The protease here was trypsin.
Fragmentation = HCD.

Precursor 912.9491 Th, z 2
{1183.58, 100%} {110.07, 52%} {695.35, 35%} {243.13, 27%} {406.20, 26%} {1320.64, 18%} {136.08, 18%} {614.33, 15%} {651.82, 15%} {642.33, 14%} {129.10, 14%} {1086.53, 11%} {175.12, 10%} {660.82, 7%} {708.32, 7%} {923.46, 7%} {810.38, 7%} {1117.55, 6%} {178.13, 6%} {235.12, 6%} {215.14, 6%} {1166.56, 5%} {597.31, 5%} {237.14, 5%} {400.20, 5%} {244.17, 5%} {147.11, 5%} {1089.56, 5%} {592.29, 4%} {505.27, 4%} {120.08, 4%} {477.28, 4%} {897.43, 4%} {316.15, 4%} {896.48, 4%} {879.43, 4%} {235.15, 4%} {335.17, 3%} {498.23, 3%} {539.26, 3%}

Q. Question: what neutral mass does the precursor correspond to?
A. First m/z − 1.00728, then × 2: 1823.884 Da.

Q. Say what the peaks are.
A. 175.12 -> y(1), 539.26 -> y(4), 695.35 -> y(6), 810.38 -> y(7), 923.46 -> y(8), 1086.53 -> y(9), 1183.58 -> y(10), 592.29 -> y(10)(2+), 1320.64 -> y(11), 660.82 -> y(11)(2+), 243.13 -> b(2), 406.20 -> b(3), 505.27 -> b(4), 642.33 -> b(5), 1166.56 -> y(10)-NH3, 651.82 -> y(11)-H2O(2+), 215.14 -> a(2), 477.28 -> a(4), 614.33 -> a(5), 235.12 -> internal-HP, 237.14 -> internal-VH, 400.20 -> internal-YVH, 110.07 -> H immonium, 136.08 -> Y immonium

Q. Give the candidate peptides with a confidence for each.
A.
- LEYVHPYLDGVYNSR (99%)